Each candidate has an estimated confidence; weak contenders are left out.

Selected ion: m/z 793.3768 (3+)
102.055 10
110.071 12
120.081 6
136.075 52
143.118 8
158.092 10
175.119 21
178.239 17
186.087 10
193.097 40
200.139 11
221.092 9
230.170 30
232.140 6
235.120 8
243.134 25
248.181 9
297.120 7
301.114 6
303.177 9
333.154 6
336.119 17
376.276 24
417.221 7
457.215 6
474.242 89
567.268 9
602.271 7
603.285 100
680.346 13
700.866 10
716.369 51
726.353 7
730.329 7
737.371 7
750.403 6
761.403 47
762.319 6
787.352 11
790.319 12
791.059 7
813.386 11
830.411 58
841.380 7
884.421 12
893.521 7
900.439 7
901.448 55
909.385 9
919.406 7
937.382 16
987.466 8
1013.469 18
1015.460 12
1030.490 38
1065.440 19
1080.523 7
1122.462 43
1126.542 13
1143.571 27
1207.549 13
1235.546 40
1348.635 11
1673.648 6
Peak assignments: {"y1": 175.119, "y2": 232.140, "y3": 303.177, "y4": 417.221, "y5": 474.242, "y6": 603.285, "y7": 716.369, "y8": 830.411, "y9": 901.448, "y10": 1030.490, "y11": 1143.571, "b2": 221.092, "b3": 336.119, "b7": 790.319, "b8": 937.382, "b9": 1065.440, "b10": 1122.462, "b11": 1235.546, "b12": 1348.635, "y1-NH3": 158.092, "y5-NH3": 457.215, "y8-NH3": 813.386, "y9-NH3": 884.421, "y10-NH3": 1013.469, "y11-NH3": 1126.542, "b13-H2O++": 730.329, "a2": 193.097, "a7": 762.319, "a8": 909.385, "a11": 1207.549, "internal QG": 186.087, "internal PH": 235.120, "internal LE": 243.134, "internal EGN": 301.114, "internal FQG": 333.154, "internal PHFQG": 567.268, "imm. E": 102.055, "imm. H": 110.071, "imm. F": 120.081, "imm. Y": 136.075}
Peptide matches:
#1 GYDYGPHFQGILEANLEGNAGR	0.99
Modified residues: none
Calculated mass: 2377.1087 Da
Error: -0.1 ppm
Cleavages seen: 17 of 21
Species: Felis catus
Measured neutral mass: 2377.109 Da
Order not shown by the fragments: G1-Y2, Y4-H7

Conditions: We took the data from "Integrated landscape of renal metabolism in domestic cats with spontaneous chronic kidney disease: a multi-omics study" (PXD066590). Sample origin: Felis catus. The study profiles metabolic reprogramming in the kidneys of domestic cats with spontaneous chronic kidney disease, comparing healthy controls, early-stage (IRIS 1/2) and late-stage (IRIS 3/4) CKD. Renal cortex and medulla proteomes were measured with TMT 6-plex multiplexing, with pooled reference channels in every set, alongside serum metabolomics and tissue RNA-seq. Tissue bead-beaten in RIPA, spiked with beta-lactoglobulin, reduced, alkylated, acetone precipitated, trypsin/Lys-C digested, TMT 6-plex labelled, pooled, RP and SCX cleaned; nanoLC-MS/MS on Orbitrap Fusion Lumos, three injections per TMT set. The sample: material: kidney medulla. Cleaved with trypsin. MS used: Orbitrap Fusion Lumos.